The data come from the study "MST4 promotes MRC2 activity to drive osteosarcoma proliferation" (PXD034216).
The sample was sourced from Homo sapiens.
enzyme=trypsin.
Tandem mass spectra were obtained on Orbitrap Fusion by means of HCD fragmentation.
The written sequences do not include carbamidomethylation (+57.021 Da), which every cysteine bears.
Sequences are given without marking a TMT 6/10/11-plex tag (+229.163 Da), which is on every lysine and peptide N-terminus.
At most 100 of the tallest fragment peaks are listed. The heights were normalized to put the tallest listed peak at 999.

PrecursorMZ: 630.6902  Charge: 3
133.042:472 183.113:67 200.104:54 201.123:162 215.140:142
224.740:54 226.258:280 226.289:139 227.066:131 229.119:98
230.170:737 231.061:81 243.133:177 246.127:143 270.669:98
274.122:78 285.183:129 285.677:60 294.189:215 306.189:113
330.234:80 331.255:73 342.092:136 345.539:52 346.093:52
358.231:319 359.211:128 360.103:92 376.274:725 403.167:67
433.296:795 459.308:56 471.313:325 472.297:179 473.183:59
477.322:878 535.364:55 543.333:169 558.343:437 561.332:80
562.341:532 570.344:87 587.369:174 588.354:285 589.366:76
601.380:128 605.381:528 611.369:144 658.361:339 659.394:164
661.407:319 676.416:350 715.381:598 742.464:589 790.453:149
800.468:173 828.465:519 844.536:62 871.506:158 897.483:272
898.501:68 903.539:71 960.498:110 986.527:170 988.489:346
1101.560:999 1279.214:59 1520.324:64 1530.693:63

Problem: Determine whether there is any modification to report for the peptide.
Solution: Modifications to report: none.

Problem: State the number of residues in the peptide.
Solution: 13 residues long.

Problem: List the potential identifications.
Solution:
* QISALEDDLAQTK, near certain, 99%

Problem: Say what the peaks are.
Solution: 183.11 = int(IS-H2O), 200.10 = int(AQ), 201.12 = int(IS), 215.14 = int(LE-CO), 229.12 = int(DL), 230.17 = intact tag, 231.06 = int(DD), 243.13 = int(LE), 294.19 = y3-H2O^2+, 330.23 = a1, 342.09 = int(EDD-H2O), 358.23 = b1, 360.10 = int(EDD), 376.27 = y1, 459.31 = y2-H2O, 471.31 = b2, 473.18 = int(LEDD), 477.32 = y2, 558.34 = b3, 587.37 = y3-H2O, 588.35 = y3-NH3, 605.38 = y3, 611.37 = b4-H2O, 659.39 = y4-NH3, 676.42 = y4, 742.46 = b5, 871.51 = b6, 986.53 = b7, 1101.56 = b8

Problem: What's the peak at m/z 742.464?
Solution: At m/z 742.464: b5, corresponding to the first 5 residues (QISAL), charge 1+.